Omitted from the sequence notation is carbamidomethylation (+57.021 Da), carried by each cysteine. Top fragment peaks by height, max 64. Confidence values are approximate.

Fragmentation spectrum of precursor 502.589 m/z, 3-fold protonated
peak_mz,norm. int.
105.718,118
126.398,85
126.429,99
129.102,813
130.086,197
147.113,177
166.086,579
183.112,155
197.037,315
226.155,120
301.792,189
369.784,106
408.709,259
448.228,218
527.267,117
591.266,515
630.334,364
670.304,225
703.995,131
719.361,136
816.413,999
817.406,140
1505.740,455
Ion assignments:
mz,ion
129.102,y1-H2O
130.086,y1-NH3
147.113,y1
183.112,b2-CH4SO
226.155,internal PK
408.709,y7++
591.266,y5
630.334,y11++
670.304,internal PKEDAE
719.361,y6
816.413,y7
Putative peptide: VM[Oxidation]KESVPKEDAEK
Probability correct: 0.90
PTMs: oxidation on M2
Chemical formula: C63H108N16O24S
Calculated monoisotopic mass: 1504.7443 Da
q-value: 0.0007
Precursor neutral mass: 1504.745 Da
Order taken from the database: V1-M2, K3-V6, E9-E12

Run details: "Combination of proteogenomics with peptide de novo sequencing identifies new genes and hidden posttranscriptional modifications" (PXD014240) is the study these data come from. The sample analysed here came from Sordaria macrospora. The sample: strain: R19027 (wild type); genotype: wild type; genome: PRJNA391581; material: mycelium; time: 7 days; medium: BMM liquid medium; method: trypsin digestion, pH 8. The digesting enzyme was trypsin.